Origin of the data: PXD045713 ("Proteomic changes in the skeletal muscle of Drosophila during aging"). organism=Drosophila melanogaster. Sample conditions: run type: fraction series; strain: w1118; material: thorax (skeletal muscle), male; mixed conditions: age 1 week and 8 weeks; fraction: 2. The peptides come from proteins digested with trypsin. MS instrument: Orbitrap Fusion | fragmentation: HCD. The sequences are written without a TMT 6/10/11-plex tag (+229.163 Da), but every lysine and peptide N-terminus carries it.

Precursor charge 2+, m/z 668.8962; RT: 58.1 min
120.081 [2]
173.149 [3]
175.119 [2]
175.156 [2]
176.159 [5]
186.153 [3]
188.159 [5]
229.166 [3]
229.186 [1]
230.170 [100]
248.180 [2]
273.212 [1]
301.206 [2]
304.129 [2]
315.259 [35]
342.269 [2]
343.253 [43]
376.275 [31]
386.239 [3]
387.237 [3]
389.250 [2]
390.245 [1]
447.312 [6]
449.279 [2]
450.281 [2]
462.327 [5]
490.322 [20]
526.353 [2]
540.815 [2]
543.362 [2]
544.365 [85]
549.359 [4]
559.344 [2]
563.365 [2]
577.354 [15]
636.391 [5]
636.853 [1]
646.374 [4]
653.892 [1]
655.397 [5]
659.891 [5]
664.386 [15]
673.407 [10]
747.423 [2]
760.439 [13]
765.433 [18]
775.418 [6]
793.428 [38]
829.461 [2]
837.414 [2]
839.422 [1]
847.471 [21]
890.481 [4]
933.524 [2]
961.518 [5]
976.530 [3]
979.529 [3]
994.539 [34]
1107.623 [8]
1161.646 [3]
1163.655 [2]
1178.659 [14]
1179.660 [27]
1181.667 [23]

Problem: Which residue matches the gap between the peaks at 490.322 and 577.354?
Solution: It works out to 87.032, which fits serine (S) (residue mass 87.032).

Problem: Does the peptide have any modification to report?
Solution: No, none to report.

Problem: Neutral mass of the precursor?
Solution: 1335.778 Da, found by subtracting 1.00728 from the m/z and multiplying the difference by 2.

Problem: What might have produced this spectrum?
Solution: IFSSEPAK (0.99)

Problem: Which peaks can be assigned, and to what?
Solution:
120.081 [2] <F immonium>
173.149 [3] <n/a>
175.119 [2] <n/a>
175.156 [2] <n/a>
176.159 [5] <n/a>
186.153 [3] <n/a>
188.159 [5] <n/a>
229.166 [3] <n/a>
229.186 [1] <n/a>
230.170 [100] <cleaved tag>
248.180 [2] <n/a>
273.212 [1] <n/a>
301.206 [2] <n/a>
304.129 [2] <n/a>
315.259 [35] <a1>
342.269 [2] <n/a>
343.253 [43] <b1>
376.275 [31] <y1>
386.239 [3] <n/a>
387.237 [3] <n/a>
389.250 [2] <n/a>
390.245 [1] <n/a>
447.312 [6] <y2>
449.279 [2] <n/a>
450.281 [2] <n/a>
462.327 [5] <a2>
490.322 [20] <b2>
526.353 [2] <y3-H2O>
540.815 [2] <n/a>
543.362 [2] <n/a>
544.365 [85] <y3>
549.359 [4] <a3>
559.344 [2] <b3-H2O>
563.365 [2] <n/a>
577.354 [15] <b3>
636.391 [5] <a4>
636.853 [1] <n/a>
646.374 [4] <b4-H2O>
653.892 [1] <n/a>
655.397 [5] <y4-H2O>
659.891 [5] <p-H2O^2>
664.386 [15] <b4>
673.407 [10] <y4>
747.423 [2] <n/a>
760.439 [13] <y5>
765.433 [18] <a5>
775.418 [6] <b5-H2O>
793.428 [38] <b5>
829.461 [2] <y6-H2O>
837.414 [2] <n/a>
839.422 [1] <n/a>
847.471 [21] <y6>
890.481 [4] <b6>
933.524 [2] <a7>
961.518 [5] <b7>
976.530 [3] <y7-H2O>
979.529 [3] <n/a>
994.539 [34] <y7>
1107.623 [8] <n/a>
1161.646 [3] <n/a>
1163.655 [2] <n/a>
1178.659 [14] <n/a>
1179.660 [27] <n/a>
1181.667 [23] <n/a>